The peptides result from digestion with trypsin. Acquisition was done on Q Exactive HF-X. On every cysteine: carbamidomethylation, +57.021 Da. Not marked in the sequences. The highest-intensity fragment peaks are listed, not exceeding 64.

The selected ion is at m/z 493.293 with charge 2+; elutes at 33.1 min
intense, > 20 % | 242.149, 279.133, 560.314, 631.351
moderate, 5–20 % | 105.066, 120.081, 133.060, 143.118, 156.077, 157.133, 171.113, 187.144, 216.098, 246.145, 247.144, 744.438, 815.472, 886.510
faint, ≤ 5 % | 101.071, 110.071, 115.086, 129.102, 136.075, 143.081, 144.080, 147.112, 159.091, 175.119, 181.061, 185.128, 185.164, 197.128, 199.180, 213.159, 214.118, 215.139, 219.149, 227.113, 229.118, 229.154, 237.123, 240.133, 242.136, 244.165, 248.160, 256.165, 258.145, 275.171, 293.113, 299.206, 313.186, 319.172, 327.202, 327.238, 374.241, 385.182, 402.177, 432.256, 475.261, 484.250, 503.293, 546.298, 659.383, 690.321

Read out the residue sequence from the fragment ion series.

Neutral precursor mass: 984.571 Da, from m/z 493.293 at charge 2+.

y-ion ladder, read starting at the C-terminus, from H2O plus a proton (19.018):
y1 175.119: +156.101 = R
y3 319.172: +144.053 = a mass that would fit G + S
y4 432.256: +113.084 = L/I
y5 503.293: +71.037 = A
y6 560.314: +57.021 = G
y7 631.351: +71.037 = A
y8 744.438: +113.087 = L/I
y9 815.472: +71.034 = A
y10 886.510: +71.038 = A
What remains between the final y ion and the whole peptide (MH+)? 99.07 = V

b ladder, read from the N-terminal end, beginning with a proton (1.007):
b2 171.113: +170.106 = a mass that would fit A + V, or G + L/I
b3 242.149: +71.036 = A

The steps fix VAALAGAL(144.053 Da)R, where a mass stands for residues that they leave open. Each L may be isoleucine.

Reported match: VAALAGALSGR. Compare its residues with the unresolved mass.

144.053: SG, 144.053 by calculation
Its calculated mass is 984.572 Da, and the precursor gives 984.571.

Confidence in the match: secure
Peaks accounted for: y1 = 175.12; y3 = 319.17; y4 = 432.26; y5 = 503.29; y6 = 560.31; y7 = 631.35; y8 = 744.44; y9 = 815.47; y10 = 886.51; b2 = 171.11; b3 = 242.15; a2 = 143.12; internal LSG-H2O = 240.13; internal AAL = 256.17; internal LSG = 258.15; internal ALAG = 313.19; internal AALA = 327.20